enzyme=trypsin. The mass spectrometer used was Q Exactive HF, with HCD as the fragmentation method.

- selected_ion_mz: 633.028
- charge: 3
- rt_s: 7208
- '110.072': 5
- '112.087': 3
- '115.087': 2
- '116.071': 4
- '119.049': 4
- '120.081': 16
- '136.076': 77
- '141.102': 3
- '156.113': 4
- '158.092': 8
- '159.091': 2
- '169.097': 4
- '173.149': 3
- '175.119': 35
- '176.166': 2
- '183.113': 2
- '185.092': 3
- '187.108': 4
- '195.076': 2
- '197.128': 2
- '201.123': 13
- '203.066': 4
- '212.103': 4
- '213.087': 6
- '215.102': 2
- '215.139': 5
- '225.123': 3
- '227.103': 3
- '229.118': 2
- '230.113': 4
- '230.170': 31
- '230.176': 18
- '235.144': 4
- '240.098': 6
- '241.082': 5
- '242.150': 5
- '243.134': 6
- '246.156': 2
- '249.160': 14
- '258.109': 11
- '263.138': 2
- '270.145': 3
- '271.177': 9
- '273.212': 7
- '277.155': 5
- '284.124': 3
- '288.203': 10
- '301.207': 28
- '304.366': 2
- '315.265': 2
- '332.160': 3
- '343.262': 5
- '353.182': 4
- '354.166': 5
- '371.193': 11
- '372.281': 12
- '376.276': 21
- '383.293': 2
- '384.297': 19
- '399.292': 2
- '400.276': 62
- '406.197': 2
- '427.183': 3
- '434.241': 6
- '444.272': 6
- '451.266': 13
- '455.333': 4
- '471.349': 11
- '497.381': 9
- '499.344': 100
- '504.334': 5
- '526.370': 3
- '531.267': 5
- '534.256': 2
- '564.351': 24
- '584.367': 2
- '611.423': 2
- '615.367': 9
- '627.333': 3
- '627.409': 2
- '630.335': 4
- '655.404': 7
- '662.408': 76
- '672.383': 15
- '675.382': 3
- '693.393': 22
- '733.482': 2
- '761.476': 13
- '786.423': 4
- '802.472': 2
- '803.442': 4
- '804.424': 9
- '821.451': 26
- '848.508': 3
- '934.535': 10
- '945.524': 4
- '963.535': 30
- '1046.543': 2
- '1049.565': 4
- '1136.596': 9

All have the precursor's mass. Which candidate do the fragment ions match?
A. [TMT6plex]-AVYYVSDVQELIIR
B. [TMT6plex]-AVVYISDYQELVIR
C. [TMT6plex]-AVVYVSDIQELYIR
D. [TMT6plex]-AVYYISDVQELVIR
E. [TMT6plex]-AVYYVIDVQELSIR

The answer is C, [TMT6plex]-AVVYVSDIQELYIR. The b and y ions that match come to 4 for A, 6 for B, 16 for C, 4 for D and 4 for E.

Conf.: 99%
Identified fragments: 112.087 -> immonium R-NH3, 136.076 -> immonium Y, 158.092 -> y1-NH3+, 169.097 -> internal-VS-H2O, 175.119 -> y1+, 187.108 -> internal-VS, 201.123 -> internal-DI-CO, 203.066 -> internal-SD, 215.139 -> internal-EL-CO, 225.123 -> internal-EL-H2O, 229.118 -> internal-DI, 230.113 -> internal-QE-CO, 230.170 -> intact tag, 235.144 -> internal-VY-CO, 240.098 -> internal-QE-H2O, 242.150 -> internal-IQ, 243.134 -> internal-EL, 249.160 -> internal-LY-CO, 258.109 -> internal-QE, 263.138 -> internal-VY, 271.177 -> y2-NH3+, 273.212 -> a1+, 277.155 -> internal-LY, 288.203 -> y2+, 301.207 -> b1+, 353.182 -> internal-IQE-H2O, 371.193 -> internal-IQE, 372.281 -> a2+, 400.276 -> b2+, 406.197 -> internal-ELY, 434.241 -> y3-NH3+, 451.266 -> y3+, 471.349 -> a3+, 499.344 -> b3+, 534.256 -> internal-QELY, 564.351 -> y4+, 662.408 -> b4+, 675.382 -> y5-H2O+, 693.393 -> y5+, 733.482 -> a5+, 761.476 -> b5+, 803.442 -> y6-H2O+, 804.424 -> y6-NH3+, 821.451 -> y6+, 848.508 -> b6+, 934.535 -> y7+, 945.524 -> b7-H2O+, 963.535 -> b7+, 1049.565 -> y8+, 1136.596 -> y9+